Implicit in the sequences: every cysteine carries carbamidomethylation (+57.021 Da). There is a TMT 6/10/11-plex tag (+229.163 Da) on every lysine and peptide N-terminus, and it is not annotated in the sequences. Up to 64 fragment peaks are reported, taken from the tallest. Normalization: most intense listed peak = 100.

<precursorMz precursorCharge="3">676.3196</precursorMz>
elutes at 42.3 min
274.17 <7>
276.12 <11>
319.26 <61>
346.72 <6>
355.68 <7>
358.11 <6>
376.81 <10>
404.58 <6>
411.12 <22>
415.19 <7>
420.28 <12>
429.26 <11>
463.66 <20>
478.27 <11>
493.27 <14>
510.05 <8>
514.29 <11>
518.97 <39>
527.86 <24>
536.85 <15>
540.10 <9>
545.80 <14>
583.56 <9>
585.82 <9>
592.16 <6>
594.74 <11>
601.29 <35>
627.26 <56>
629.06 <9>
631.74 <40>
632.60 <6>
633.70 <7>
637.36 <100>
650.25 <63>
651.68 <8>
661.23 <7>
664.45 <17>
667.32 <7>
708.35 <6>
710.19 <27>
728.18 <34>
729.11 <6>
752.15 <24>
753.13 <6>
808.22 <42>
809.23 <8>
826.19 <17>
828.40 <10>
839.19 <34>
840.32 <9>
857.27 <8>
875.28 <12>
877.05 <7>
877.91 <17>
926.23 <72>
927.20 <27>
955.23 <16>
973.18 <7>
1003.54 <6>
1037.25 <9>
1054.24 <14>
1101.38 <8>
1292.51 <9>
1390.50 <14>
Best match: QSS[Phospho]LTFQSSDPEHVR 55% / QS[Phospho]SLTFQSSDPEHVR 40%
Source protein: Cordon-bleu protein-like 1 (Cobll1, Q3UMF0); Protein's organism: Mus musculus; Measured neutral mass: 2025.937 Da
Fragment matches (best match): 637.36: y(5), 926.23: y(8), 319.26: y(5)²⁺, 627.26: b(4)-H3PO4, 808.22: b(5)-H2O, 601.29: y(10)²⁺, 839.19: y(7), 728.18: b(5)-H3PO4, 927.20: y(8) isotope, 527.86: y(9)²⁺, 752.15: y(6), 411.12: y(3), 463.66: y(8)²⁺, 877.91: b(14)-H3PO4²⁺, 826.19: b(5), 955.23: b(6)-H2O, 545.80: b(8)-H3PO4²⁺, 1390.50: b(10), 1054.24: y(9), 420.28: y(7)²⁺, 875.28: b(6)-H3PO4, 594.74: b(8)²⁺, 376.81: y(6)²⁺, 828.40: b(13)-H3PO4²⁺, 585.82: b(8)-H2O²⁺, 1037.25: y(9)-NH3, 840.32: y(7) isotope, 1292.51: b(10)-H3PO4, 629.06: b(9)-H2O²⁺, 540.10: y(4), 651.68: y(11)²⁺, 1101.38: b(7), 973.18: b(6), 592.16: y(10)-H2O²⁺, 753.13: y(6) isotope, 708.35: y(12)²⁺, 358.11: b(1), 729.11: b(5)-H3PO4 isotope

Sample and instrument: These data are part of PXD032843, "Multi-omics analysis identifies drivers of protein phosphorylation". The analysed material came from Mus musculus. Sample conditions: strain: Collaborative Cross strains (mixed in multiplex); material: liver; treatment: fasted 6 hours; extract: Fe-NTA phosphopeptide enrichment; multiplexed samples: male and female mice of 58 Collaborative Cross strains plus pooled reference. Proteins were digested with trypsin. Fragmentation method: CID. Fragment m/z values are accurate only to about 0.5.